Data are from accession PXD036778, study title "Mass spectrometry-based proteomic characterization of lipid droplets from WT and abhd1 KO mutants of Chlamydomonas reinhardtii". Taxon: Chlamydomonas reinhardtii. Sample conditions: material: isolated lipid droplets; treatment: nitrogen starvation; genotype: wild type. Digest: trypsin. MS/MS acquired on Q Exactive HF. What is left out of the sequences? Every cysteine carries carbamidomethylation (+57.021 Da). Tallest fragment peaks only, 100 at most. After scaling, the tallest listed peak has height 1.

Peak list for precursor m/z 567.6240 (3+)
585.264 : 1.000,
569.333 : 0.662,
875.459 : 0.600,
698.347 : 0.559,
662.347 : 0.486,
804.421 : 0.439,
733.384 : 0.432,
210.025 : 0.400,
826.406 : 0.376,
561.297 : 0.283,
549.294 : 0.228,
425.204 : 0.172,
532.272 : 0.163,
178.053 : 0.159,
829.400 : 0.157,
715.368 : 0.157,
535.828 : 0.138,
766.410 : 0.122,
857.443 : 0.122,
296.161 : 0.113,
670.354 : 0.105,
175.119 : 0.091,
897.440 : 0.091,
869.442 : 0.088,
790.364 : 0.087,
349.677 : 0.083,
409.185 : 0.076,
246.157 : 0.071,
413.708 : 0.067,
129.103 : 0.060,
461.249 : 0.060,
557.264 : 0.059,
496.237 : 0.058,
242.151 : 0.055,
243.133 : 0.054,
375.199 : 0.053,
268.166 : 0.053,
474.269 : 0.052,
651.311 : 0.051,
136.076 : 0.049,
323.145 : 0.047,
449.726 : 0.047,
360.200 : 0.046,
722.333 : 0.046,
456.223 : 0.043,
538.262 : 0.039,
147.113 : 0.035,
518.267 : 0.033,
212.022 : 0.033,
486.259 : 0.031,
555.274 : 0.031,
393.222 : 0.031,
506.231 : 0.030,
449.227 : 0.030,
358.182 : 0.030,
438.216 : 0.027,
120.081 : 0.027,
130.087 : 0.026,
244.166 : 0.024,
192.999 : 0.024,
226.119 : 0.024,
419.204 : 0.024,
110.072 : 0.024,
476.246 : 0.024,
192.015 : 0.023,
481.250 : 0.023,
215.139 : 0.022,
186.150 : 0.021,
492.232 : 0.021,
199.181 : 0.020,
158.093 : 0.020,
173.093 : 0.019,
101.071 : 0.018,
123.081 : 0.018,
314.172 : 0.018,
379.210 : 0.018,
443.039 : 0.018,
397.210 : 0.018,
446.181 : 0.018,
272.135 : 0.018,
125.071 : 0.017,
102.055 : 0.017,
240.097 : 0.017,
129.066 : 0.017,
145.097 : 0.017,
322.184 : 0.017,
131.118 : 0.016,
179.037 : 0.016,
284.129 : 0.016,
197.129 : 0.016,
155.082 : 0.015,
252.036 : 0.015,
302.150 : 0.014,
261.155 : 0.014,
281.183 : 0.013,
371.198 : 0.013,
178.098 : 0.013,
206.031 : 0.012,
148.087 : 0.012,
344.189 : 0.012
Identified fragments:
101.071	Imm-Q
102.055	Imm-E
145.097	AT-28 internal
155.082	AT-18 internal
158.093	y1-17
173.093	AT internal
175.119	y1
215.139	EL-28 internal
242.151	LQ internal
243.133	EL internal
246.157	y2
272.135	b2
284.129	b5-18^2
349.677	b6^2
375.199	y3
413.708	b7^2
438.216	b4-18
449.227	b8^2
456.223	b4
474.269	y4
555.274	PSELQ internal
561.297	y5
585.264	b5
662.347	y6
670.354	a6
698.347	b6
715.368	y14^2
733.384	y7
804.421	y8
826.406	b7
857.443	y9-18
875.459	y9
897.440	b8
Peptide candidates:
- RDPSELQAAATSVEAR 0.99
Formula: C69H117N23O27
Error: +0.7 ppm
Intensity explained: 57%
Bond coverage: 13 of 15
Source protein: Mitochondrial NADH:ubiquinone oxidoreductase 16 kDa subunit (CHLRE_08g378050v5, Q6QAY0)
Taxon: Chlamydomonas reinhardtii
Stretches of unproven order: R1-D2, P3-S4